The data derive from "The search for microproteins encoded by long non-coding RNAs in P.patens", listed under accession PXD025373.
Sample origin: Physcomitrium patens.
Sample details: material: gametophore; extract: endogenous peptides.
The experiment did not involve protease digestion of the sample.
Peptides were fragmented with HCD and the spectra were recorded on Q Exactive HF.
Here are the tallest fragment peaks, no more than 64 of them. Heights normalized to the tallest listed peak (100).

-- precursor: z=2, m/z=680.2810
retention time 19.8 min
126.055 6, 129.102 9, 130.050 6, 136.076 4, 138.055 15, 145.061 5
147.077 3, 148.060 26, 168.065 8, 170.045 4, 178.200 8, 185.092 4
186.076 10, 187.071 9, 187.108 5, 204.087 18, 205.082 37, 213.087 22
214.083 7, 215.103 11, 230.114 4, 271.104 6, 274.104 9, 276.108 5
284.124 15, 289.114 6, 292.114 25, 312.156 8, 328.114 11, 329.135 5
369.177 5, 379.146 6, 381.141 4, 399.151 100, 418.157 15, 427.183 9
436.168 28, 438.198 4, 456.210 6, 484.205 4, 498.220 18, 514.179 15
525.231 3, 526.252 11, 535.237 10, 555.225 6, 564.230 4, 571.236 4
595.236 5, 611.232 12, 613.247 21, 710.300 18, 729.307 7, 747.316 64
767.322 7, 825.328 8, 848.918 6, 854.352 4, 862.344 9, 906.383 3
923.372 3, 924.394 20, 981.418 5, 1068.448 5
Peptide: VDPDADPDVGSSGE, probability 99%
Elemental formula: C54H82N14O27
Precursor mass error: +0.0 ppm
Matched intensity: 75%
Backbone bonds with an ion: 12 of 13
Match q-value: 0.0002
Order not fixed by the main ion series: V1-D2
Labelled peaks: 130.050 y1-H2O, 145.061 int(GS), 148.060 y1, 185.092 int(DP-CO), 187.071 y2-H2O, 187.108 a2, 205.082 y2, 213.087 int(DP), 215.103 b2, 274.104 y3-H2O, 284.124 int(PDA), 289.114 int(GSSG), 292.114 y3, 312.156 b3, 328.114 int(DPD), 369.177 int(PDVG), 379.146 y4, 399.151 int(DPDA), 418.157 y5-H2O, 427.183 b4, 436.168 y5, 456.210 int(PDVGS), 498.220 b5, 535.237 y6, 595.236 b6-H2O, 611.232 int(PDADPD), 613.247 b6, 710.300 b7, 729.307 y8-H2O, 747.316 y8, 825.328 b8, 862.344 y9, 906.383 b9-H2O, 924.394 b9, 981.418 b10, 1068.448 b11